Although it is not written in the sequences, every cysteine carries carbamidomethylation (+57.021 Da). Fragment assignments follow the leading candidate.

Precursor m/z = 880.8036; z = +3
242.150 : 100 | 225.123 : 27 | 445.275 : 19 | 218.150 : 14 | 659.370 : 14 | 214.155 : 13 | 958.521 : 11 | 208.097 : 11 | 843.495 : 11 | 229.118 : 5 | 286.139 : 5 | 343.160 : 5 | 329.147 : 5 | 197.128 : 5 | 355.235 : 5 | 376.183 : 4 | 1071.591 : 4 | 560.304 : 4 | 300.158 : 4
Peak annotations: 218.150 [y2], 445.275 [y4], 560.304 [y5], 659.370 [y6], 843.495 [y8], 958.521 [y9], 1071.591 [y10], 242.150 [b2], 355.235 [b3], 225.123 [b2-NH3], 214.155 [a2], 229.118 [EV internal], 300.158 [LDA internal], 329.147 [VDN internal], 343.160 [LND internal]
Leading candidate: IQLNDDEVSRLTGQLDAIVDNIAK
Reliability: 90%
Modified residues: none; Precursor mass error: +4.7 ppm; Share of listed intensity explained: 90%; Bonds covered: 9 of 23; Order not fixed by the main ion series: I1-Q2, N4-Q14, A17-I18, N21-I22, A23-K24

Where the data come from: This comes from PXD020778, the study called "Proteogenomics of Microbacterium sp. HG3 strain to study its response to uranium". Material from Microbacterium sp. was analysed. Sample conditions: strain: HG3. Digested with trypsin. Acquired on Q Exactive HF.